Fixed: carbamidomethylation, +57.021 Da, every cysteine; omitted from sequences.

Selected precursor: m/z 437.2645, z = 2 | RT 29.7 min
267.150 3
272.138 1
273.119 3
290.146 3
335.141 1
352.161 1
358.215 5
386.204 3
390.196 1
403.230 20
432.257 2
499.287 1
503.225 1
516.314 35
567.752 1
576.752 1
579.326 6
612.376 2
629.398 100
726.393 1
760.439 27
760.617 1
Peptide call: LMLLLDR
Estimated probability: 99%
Lower-ranked matches: n/a
PTMs: none; Molecular formula: C39H72N10O10S; Calculated mass: 872.5154 Da; Share of listed intensity explained: 91%; Bonds covered: 5 of 6; From protein: Acetyl-CoA carboxylase carboxyltransferase (accB, Q1DG59); Protein positions: 59-65; Organism: Myxococcus xanthus; Observed mass: 872.514 Da; Order not shown by the fragments: D6-R7
Identified fragments:
272.14,y2-H2O
273.12,y2-NH3
290.15,y2
358.22,b3
386.20,y3-NH3
403.23,y3
499.29,y4-NH3
516.31,y4
612.38,y5-NH3
629.40,y5
760.44,y6

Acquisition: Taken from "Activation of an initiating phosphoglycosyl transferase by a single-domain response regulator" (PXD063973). Species sampled: Myxococcus xanthus DK 1622. Sample conditions: strain: DK1622 background; material: cells. The proteins were cleaved with trypsin. Which instrument and fragmentation? Orbitrap Exploris 480 and HCD.